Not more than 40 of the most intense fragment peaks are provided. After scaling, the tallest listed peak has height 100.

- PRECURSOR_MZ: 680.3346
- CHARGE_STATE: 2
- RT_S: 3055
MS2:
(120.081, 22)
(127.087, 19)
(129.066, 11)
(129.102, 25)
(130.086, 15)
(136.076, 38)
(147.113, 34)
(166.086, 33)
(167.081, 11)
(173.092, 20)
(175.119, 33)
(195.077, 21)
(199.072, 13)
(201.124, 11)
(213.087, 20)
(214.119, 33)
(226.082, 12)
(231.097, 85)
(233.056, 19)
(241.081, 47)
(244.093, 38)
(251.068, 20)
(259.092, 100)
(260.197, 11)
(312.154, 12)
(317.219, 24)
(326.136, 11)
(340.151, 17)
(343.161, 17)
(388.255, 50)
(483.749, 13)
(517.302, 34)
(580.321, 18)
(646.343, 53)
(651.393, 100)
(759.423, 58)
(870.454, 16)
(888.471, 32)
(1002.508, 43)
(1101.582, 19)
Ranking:
1. EEVNELEEAGIK | 99%
PTMs: none | Elemental formula: C57H94N14O24 | Precursor error: -1.4 ppm | Share of listed intensity explained: 64% | Bond coverage: 10 of 11 | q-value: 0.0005 | Protein match: 5-methyltetrahydropteroyltriglutamate--homocysteine methyltransferase (metE, A0A918PYZ1) | Location: 597-608 | Neutral mass: 1358.655 Da
Assignments:
259.09  b2
231.10  a2
759.42  y7
646.34  y6
388.26  y4
241.08  b2-H2O
1002.51  y9
244.09  NE internal
147.11  y1
517.30  y5
214.12  VN internal
888.47  y8
129.10  y1-H2O
317.22  y3
1101.58  y10
340.15  b3-H2O
343.16  EVN internal
870.45  y8-H2O
130.09  y1-NH3
226.08  NE-H2O internal
129.07  AG internal
260.20  y2

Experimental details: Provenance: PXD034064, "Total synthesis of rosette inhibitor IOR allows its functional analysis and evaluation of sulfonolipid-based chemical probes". The sample was digested using trypsin.